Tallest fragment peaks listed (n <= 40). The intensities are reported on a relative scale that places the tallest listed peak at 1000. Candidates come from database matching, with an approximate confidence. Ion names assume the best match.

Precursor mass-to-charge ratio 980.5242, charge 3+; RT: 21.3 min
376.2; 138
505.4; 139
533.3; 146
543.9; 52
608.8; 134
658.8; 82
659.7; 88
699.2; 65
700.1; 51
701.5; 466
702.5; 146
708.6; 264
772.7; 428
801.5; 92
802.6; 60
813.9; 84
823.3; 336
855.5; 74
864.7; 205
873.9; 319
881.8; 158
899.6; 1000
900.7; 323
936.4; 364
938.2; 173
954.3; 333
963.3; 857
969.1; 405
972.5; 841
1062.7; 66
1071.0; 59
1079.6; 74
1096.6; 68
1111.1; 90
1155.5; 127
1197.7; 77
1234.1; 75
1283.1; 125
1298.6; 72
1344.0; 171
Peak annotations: [(376.2, "y1 +K[TMT6plex]"), (505.4, "y2 +E"), (701.5, "y4 +PV"), (899.6, "y6 +PT"), (699.2, "y10^2"), (533.3, "b3 +[TMT6plex]-SSE"), (543.9, "b6^2 +PVK[TMT6plex]"), (608.8, "b7^2 +E"), (658.8, "b8^2 +T"), (708.6, "b9^2 +V"), (772.7, "b10^2 +Q"), (823.3, "b11^2 +T"), (873.9, "b12^2 +T"), (1283.1, "b19^2"), (1096.6, "y8-H3PO4"), (1197.7, "y9-H3PO4"), (864.7, "b12-H2O^2"), (972.5, "b14-H3PO4^2"), (1071.0, "b16-H3PO4^2"), (1111.1, "b16-H2O^2"), (1234.1, "b19-H3PO4^2"), (813.9, "y13-H3PO4^2 or b11-H2O^2"), (1155.5, "y17-H3PO4^2 or y16^2"), (702.5, "y4+i"), (900.7, "y6+i")]
Best candidate: [TMT6plex]-SSEPVK[TMT6plex]ETVQTTQS[Phospho]PTPVEK[TMT6plex]
How sure: 95%
Runners-up: none found
Modified residues: a TMT 6/10/11-plex tag on the N-terminus, a TMT 6/10/11-plex tag on K6, phosphorylation on S14 and a TMT 6/10/11-plex tag on K20
Monoisotopic mass: 2938.5509 Da
Error: -0.0 ppm
Intensity explained: 66%
Backbone bonds with an ion: 12 of 19
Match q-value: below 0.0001
Organism: Homo sapiens
Measured neutral mass: 2938.551 Da
Residues the ladder does not order: S1-E3, P4-K6, Q13-S14, P15-T16, P17-V18

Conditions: Sample origin: Homo sapiens. Sample conditions: strain: ALL-5 primary acute lymphoblastic leukemia cells; material: cells (G1 phase, elutriated); health: acute lymphoblastic leukemia; medium: Iscove's Modified Dulbecco's Medium with supplements; extract: phosphopeptide enriched (TiO2 and Fe-NTA). The digestion used trypsin. Which instrument? Orbitrap Fusion Lumos. The fragment scans are low resolution (about ±0.5 m/z).